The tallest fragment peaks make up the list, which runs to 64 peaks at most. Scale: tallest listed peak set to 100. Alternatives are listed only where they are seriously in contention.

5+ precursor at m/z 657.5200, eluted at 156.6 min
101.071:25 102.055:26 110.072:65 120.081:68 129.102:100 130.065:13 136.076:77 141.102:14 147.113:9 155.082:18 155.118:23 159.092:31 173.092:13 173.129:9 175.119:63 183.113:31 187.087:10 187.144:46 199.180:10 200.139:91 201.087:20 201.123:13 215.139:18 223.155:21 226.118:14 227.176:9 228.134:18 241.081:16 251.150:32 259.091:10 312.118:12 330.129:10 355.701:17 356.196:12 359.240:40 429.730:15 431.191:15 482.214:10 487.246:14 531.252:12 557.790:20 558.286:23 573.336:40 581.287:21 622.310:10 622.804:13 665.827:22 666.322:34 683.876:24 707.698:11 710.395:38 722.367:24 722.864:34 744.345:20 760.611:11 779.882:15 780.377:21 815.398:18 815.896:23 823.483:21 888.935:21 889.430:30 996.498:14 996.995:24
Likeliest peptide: NLQEAEEWYKSKFADLSEAAN(deam)RNNDALR (65%); or NLQEAEEWYKSKFADLSEAANRN(deam)NDALR (20%); or NLQEAEEWYKSKFADLSEAANRNN(deam)DALR (10%)
Taxon: Homo sapiens
Marked peaks for the leading candidate: y1 at 175.119 | y3 at 359.240 | y7++ at 429.730 | y8++ at 487.246 | y10++ at 558.286 | y11++ at 622.804 | y12++ at 666.322 | y13++ at 722.864 | y14++ at 780.377 | y15++ at 815.896 | y16++ at 889.430 | y18++ at 996.995 | y19+++ at 707.698 | b2 at 228.134 | b3 at 356.196 | a2 at 200.139 | EA-CO internal at 173.092 | LS-CO internal at 173.129 | LS-H2O internal at 183.113 | EA internal at 201.087 | LS internal at 201.123 | EAE-H2O internal at 312.118 | EAE internal at 330.129 | immonium Q at 101.071 | immonium E at 102.055 | immonium F at 120.081 | immonium Y at 136.076 | immonium W at 159.092

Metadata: Taxonomy: Homo sapiens. Sample details: material: peripheral blood mononuclear cells; treatment: inflammatory stimulation; extract: nuclear proteins; method: Q Exactive LC-MS/MS. The sample was digested using trypsin. MS2 fragmentation method: HCD.